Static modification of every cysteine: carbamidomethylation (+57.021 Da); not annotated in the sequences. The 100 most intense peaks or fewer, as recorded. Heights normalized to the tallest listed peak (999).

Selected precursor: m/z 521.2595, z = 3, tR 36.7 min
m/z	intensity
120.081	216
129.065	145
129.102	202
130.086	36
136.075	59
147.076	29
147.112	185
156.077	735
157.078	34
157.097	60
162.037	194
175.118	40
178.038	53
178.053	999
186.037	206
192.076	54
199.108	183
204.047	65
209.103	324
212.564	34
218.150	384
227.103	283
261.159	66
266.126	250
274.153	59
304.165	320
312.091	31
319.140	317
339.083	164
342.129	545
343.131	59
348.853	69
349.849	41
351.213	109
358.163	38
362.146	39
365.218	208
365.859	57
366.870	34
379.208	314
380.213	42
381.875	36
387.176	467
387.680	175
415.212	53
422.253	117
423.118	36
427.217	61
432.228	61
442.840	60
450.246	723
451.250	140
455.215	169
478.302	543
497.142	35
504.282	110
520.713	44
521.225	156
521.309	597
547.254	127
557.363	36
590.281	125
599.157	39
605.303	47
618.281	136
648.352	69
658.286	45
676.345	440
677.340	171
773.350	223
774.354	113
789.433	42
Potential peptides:
* AHGLAPEIPEDLYH [99%]
PTMs: none; Calculated monoisotopic mass: 1560.7573 Da; Precursor error: -0.4 ppm; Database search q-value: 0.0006; Residues whose order the peaks leave open: A1-H2, P9-E10
Marked peaks: 156.077: y1, 319.140: y2, 432.228: y3, 547.254: y4, 773.350: y6, 387.176: y6²⁺, 677.340: y12²⁺, 209.103: b2, 266.126: b3, 379.208: b4, 450.246: b5, 274.153: b6²⁺, 676.345: b7, 789.433: b8, 658.286: y5-H2O, 351.213: a4, 422.253: a5, 648.352: a7, 342.129: PED internal, 358.163: EDL internal, 455.215: IPED internal, 521.225: EDLY internal, 618.281: PEDLY internal, 136.075: imm(Y), 157.078: y1+i, 343.131: PED internal+i, 380.213: b4+i, 387.680: y6²⁺+i, 451.250: b5+i, 774.354: y6+i

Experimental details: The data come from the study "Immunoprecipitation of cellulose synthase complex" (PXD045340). The material is from Arabidopsis thaliana. The sample: material: seedlings; genotype: expressing LTi6b-GFP; treatment: control bait LTi6b-GFP; time: 10 days old; extract: GFP-Trap immunoprecipitation, on-bead trypsin digest. Proteolysis was carried out with trypsin. The instrument was Q Exactive, and the fragmentation method was HCD.